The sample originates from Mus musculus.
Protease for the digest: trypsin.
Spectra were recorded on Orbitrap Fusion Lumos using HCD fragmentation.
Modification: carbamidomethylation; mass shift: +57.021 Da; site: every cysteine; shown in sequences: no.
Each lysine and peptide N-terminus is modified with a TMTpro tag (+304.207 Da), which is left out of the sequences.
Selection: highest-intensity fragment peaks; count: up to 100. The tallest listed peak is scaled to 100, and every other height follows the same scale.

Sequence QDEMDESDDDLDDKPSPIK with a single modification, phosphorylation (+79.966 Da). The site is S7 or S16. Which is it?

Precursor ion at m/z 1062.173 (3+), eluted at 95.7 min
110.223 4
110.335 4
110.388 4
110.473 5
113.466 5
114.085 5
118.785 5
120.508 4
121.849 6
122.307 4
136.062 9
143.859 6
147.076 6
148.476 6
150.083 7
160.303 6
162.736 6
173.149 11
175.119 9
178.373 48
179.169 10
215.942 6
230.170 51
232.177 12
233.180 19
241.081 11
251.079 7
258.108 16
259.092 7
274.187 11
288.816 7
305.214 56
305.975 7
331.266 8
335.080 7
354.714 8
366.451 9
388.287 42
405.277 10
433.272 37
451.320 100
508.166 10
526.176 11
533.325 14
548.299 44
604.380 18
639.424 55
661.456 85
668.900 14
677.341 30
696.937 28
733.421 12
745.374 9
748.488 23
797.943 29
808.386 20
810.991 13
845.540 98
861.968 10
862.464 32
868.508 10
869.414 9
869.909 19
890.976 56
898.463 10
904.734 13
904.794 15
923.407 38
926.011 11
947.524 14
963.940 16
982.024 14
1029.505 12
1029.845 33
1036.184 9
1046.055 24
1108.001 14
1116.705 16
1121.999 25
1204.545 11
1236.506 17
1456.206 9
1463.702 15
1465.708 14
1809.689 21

The modification sits at S7, so the peptide is QDEMDES(+79.97)DDDLDDKPSPIK. Agreement with y6^2+ at 639.424, y7^2+ at 696.937 and y5 at 845.540 is found for S7 but not for S16.

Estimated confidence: 99%
Matched peaks: intact tag at 305.214, a1 at 405.277, b1 at 433.272, y1 at 451.320, b2 at 548.299, y6^2+ at 639.424, y3 at 661.456, b3 at 677.341, y7^2+ at 696.937, y4 at 748.488, b4 at 808.386, y9^2+ at 810.991, y5 at 845.540, y10^2+ at 868.508, b5 at 923.407, y11^2+ at 926.011, precursor-H3PO4^3+ at 1029.505, precursor-H3PO4^3+ isotope at 1029.845, b8-H3PO4 at 1236.506, b13-H3PO4 at 1809.689